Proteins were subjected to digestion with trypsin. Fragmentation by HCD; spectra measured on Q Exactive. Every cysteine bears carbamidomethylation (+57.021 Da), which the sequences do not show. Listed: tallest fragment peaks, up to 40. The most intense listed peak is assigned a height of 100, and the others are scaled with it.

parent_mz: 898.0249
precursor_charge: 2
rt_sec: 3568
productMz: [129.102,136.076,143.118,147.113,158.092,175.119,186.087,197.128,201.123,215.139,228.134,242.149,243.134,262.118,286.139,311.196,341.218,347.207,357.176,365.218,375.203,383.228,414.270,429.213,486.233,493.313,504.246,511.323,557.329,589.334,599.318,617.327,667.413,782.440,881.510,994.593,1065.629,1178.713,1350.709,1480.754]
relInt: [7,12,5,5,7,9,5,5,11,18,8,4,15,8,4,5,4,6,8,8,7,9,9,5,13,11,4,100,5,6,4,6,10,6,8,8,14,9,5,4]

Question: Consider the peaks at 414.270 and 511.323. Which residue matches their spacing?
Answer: A gap of 97.053 fits proline (P), residue mass 97.053.

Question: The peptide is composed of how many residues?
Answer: Number of residues: 18.

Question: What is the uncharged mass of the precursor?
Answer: M = (m/z − 1.00728) × 2 = 1794.035 Da.

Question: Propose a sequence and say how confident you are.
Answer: ELFGGLIAIVDGVPPGIK (high)

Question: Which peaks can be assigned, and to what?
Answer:
147.11 → y(1)
414.27 → y(4)
511.32 → y(5)
667.41 → y(7)
782.44 → y(8)
881.51 → y(9)
994.59 → y(10)
1065.63 → y(11)
1178.71 → y(12)
243.13 → b(2)
504.25 → b(5)
617.33 → b(6)
129.10 → y(1)-H2O
429.21 → b(4)-H2O
486.23 → b(5)-H2O
599.32 → b(6)-H2O
215.14 → a(2)
589.33 → a(6)
197.13 → int. VP
228.13 → int. GGL
262.12 → int. FGG
341.22 → int. GGLI
365.22 → int. PPGI
375.20 → int. LFGG

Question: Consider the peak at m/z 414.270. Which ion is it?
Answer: That's y(4) at m/z 414.270, in other words the last 4 residues (PGIK), charge 1+.

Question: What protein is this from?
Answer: Chorismate synthase (aroC, A3DDD8, Acetivibrio thermocellus), residues 32 to 49.

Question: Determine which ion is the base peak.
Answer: The peak at m/z 511.323 is y(5): the last 5 residues (PPGIK), charge 1+.

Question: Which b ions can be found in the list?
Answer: b2, b5 and b6.